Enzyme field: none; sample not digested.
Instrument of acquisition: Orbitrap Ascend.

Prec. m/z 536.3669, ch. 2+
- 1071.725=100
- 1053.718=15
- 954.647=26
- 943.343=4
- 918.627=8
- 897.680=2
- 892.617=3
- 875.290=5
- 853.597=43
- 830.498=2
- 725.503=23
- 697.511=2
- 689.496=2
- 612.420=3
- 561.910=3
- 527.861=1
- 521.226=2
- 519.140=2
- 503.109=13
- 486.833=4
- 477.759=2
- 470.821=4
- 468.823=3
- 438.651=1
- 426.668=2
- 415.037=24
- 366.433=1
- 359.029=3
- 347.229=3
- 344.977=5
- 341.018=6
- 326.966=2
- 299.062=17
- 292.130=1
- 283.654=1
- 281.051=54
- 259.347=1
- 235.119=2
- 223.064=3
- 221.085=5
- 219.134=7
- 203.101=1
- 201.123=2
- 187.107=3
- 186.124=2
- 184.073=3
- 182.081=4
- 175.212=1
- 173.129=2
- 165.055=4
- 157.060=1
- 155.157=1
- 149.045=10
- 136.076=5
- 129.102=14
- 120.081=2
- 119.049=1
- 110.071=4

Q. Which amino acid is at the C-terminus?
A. It is valine (V).

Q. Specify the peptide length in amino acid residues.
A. The peptide has 9 residues.

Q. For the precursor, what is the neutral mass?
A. Neutral mass: 1070.719 Da; formula: (m/z − 1.00728) × 2.

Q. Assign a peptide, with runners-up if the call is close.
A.
  KRTLLIKTV (0.98)

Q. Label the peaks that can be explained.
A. y2-H2O 201.123, y2 219.134, y3 347.229, b8-H2O++ 468.823, b5 612.420, a6 697.511, b6 725.503, b7 853.597, b8 954.647, p 1071.725

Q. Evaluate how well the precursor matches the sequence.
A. The mass error is +1.6 ppm, as the calculated m/z is 536.3661.

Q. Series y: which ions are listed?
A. y2 and y3.